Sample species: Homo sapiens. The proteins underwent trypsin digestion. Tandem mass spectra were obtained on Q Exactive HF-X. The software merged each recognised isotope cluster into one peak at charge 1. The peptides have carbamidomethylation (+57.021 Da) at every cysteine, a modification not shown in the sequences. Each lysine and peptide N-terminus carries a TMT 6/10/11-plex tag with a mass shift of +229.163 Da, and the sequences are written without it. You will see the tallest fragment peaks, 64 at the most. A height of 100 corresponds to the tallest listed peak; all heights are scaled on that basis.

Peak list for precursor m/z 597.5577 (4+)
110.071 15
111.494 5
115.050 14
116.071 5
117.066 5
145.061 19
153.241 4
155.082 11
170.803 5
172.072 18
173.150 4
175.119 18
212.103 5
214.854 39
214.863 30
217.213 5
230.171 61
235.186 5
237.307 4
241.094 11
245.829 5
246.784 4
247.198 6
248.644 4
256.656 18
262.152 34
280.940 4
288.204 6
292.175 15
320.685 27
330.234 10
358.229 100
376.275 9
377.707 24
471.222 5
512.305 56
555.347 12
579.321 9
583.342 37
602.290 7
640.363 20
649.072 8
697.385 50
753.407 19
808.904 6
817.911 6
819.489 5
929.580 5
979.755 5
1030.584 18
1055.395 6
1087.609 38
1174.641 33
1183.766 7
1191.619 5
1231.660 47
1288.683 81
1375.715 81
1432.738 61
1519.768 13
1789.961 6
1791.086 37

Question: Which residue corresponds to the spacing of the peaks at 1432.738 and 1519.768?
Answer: A difference of 87.030 is observed; it matches serine (S), residue mass 87.032.

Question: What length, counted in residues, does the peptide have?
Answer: Residues: 24.

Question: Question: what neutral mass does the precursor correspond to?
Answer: From (m/z − 1.00728) × 4 we get 2386.202 Da.

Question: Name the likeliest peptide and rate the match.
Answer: QPGAGGGGGSGSGGSGAKGGPESR
Chance of being right: 99%

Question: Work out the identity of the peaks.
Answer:
| m/z | ion |
|---|---|
| 358.229 | b1 |
| 1288.683 | y12 |
| 1375.715 | y13 |
| 230.171 | cleaved tag |
| 1432.738 | y14 |
| 512.305 | b3 |
| 697.385 | b6 |
| 1231.660 | y11 |
| 1087.609 | y9 |
| 583.342 | b4 |
| 262.152 | y2 |
| 1174.641 | y10 |
| 640.363 | b5 |
| 145.061 | internal GS |
| 1030.584 | y8 |
| 172.072 | internal GGG |
| 175.119 | y1 |
| 115.050 | internal GG |
| 1519.768 | y15 |
| 555.347 | a4 |
| 155.082 | internal PG |
| 330.234 | a1 |
| 602.290 | y6 |
| 808.904 | y17-NH3 2+ |
| 117.066 | internal GS-CO |
| 471.222 | y4-NH3 |
| 212.103 | internal GGP |

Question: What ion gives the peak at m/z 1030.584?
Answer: m/z 1030.584 is due to y8, that is, the last 8 residues (AKGGPESR), charge 1+.